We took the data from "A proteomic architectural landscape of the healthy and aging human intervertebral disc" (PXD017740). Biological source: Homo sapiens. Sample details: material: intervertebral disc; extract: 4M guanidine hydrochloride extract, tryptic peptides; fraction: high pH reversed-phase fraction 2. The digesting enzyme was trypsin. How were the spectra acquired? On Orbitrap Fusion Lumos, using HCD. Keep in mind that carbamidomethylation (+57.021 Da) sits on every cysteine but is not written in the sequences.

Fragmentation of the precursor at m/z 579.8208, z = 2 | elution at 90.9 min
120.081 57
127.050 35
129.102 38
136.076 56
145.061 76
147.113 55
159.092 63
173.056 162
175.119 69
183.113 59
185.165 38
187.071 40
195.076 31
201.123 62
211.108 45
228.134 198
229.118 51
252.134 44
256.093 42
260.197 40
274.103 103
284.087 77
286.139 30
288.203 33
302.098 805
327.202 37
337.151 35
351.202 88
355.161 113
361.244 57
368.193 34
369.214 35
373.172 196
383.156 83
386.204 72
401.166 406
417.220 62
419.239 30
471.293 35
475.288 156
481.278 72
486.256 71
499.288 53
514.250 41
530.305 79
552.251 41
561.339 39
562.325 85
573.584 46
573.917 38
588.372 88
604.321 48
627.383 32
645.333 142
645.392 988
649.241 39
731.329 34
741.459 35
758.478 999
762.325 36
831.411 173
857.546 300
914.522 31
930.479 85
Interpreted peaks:
- y1-H2O, 129.102
- a2, 145.061
- y1, 147.113
- b2, 173.056
- int(GE), 187.071
- int(EV-CO), 201.123
- int(EV-H2O), 211.108
- int(IN), 228.134
- int(EV), 229.118
- y2, 260.197
- a3, 274.103
- b3-H2O, 284.087
- int(GEV), 286.139
- b3, 302.098
- y3, 361.244
- a4, 373.172
- b4-H2O, 383.156
- int(GINT), 386.204
- b4, 401.166
- y4, 475.288
- a5, 486.256
- b5, 514.250
- y5, 588.372
- y6-H2O, 627.383
- y6, 645.392
- y7, 758.478
- y8, 857.546
ID: DGEVIGINTLK
Reliability: confident, 99%
Modified residues: none | Theoretical neutral mass: 1157.6292 Da | Precursor error: -1.9 ppm | Explained intensity: 72% | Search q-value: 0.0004 | Precursor neutral mass: 1157.627 Da | Peptide ends: one end was not made by the enzyme